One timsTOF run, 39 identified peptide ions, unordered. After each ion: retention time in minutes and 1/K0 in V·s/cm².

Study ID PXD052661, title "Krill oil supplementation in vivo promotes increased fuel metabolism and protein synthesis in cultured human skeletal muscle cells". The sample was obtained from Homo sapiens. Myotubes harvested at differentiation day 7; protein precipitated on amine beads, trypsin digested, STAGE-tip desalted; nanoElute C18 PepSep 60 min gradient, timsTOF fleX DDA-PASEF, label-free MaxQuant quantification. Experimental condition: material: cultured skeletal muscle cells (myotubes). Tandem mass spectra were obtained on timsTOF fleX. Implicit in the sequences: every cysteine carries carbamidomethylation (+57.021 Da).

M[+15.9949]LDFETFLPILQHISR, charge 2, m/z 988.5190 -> 1/K0 1.068, RT 56.8 min
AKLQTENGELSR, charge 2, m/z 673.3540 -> 1/K0 0.873, RT 8.6 min
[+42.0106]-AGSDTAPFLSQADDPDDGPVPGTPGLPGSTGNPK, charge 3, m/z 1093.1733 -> 1/K0 1.037, RT 46.0 min
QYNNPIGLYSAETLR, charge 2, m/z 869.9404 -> 1/K0 1.000, RT 32.6 min
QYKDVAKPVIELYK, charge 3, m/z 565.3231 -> 1/K0 0.860, RT 22.1 min
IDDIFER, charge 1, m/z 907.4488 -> 1/K0 1.258, RT 23.0 min
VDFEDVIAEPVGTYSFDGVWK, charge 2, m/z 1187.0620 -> 1/K0 1.150, RT 55.3 min
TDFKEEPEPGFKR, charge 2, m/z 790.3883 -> 1/K0 0.933, RT 13.1 min
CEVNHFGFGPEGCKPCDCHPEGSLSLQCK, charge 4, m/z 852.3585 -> 1/K0 0.890, RT 23.5 min
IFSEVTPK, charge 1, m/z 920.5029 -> 1/K0 1.274, RT 16.7 min
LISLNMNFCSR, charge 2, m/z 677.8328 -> 1/K0 0.876, RT 35.1 min
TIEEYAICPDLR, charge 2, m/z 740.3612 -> 1/K0 0.908, RT 29.6 min
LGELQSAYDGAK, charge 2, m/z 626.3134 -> 1/K0 0.875, RT 17.5 min
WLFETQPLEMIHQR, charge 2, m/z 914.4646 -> 1/K0 1.048, RT 41.5 min
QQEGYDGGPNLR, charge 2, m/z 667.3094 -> 1/K0 0.866, RT 12.8 min
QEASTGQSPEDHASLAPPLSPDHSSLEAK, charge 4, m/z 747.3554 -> 1/K0 0.935, RT 22.3 min
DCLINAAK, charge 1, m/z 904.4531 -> 1/K0 1.260, RT 14.7 min
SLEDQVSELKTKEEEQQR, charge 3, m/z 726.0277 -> 1/K0 0.880, RT 20.3 min
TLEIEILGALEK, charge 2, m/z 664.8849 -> 1/K0 0.868, RT 47.9 min
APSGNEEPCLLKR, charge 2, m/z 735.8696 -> 1/K0 0.913, RT 13.7 min
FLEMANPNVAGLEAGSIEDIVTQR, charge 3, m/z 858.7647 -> 1/K0 0.903, RT 52.2 min
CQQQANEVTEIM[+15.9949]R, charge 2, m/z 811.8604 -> 1/K0 0.928, RT 13.6 min
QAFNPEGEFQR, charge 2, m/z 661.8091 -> 1/K0 0.881, RT 21.6 min
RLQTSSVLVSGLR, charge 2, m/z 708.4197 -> 1/K0 0.939, RT 21.8 min
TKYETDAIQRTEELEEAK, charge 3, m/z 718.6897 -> 1/K0 0.862, RT 19.9 min
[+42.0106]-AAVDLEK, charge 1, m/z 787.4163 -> 1/K0 1.150, RT 20.5 min
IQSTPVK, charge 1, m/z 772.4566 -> 1/K0 1.159, RT 7.8 min
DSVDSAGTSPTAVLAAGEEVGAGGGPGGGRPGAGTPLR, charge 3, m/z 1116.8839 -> 1/K0 0.994, RT 34.2 min
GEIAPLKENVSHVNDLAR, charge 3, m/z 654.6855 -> 1/K0 0.861, RT 21.2 min
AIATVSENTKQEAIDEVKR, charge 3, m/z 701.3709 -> 1/K0 0.890, RT 16.8 min
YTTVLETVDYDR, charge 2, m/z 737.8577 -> 1/K0 0.928, RT 27.4 min
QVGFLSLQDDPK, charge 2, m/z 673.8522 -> 1/K0 0.907, RT 30.2 min
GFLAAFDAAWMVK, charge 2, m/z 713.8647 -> 1/K0 0.961, RT 53.4 min
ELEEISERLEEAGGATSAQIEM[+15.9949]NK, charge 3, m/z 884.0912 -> 1/K0 1.023, RT 32.6 min
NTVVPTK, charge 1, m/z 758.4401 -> 1/K0 1.151, RT 8.2 min
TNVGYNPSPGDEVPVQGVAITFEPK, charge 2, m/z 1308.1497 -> 1/K0 1.185, RT 40.5 min
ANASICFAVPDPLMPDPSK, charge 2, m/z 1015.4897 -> 1/K0 1.041, RT 46.8 min
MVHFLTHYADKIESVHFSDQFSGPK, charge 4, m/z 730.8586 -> 1/K0 0.890, RT 32.3 min
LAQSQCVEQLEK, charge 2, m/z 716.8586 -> 1/K0 0.902, RT 15.6 min